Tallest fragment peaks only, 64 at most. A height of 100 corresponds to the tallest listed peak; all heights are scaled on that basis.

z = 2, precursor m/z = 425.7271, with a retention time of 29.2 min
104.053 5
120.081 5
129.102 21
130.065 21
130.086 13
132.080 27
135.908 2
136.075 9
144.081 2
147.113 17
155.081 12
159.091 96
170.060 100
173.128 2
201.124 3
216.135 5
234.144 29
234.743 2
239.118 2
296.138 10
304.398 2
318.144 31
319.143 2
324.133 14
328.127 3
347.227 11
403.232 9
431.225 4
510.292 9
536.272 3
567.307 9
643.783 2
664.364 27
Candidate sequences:
1) WPGYISK (confidence 50%)
2) WPGYLSK (confidence 50%)
Neutral mass: 849.440 Da
Labelled peaks for the first candidate: y1-H2O (129.102), y1-NH3 (130.086), immonium Y (136.075), y1 (147.113), int(PG) (155.081), immonium W (159.091), int(IS-CO) (173.128), int(IS) (201.124), y2-H2O (216.135), y2 (234.144), int(PGY) (318.144), y3 (347.227), int(PGYI) (431.225), y4 (510.292), y5 (567.307), y6 (664.364)

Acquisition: Origin (species): Prorocentrum donghaiense. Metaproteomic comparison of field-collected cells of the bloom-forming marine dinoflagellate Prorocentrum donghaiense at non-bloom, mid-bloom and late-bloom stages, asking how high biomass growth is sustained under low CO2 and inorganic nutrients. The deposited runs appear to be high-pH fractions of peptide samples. The sample: material: cells (field phytoplankton); setting: coastal sea, dinoflagellate bloom area; extract: tryptic peptides, high-pH reversed-phase fraction. Enzyme: trypsin. These are HCD spectra acquired on Q Exactive HF.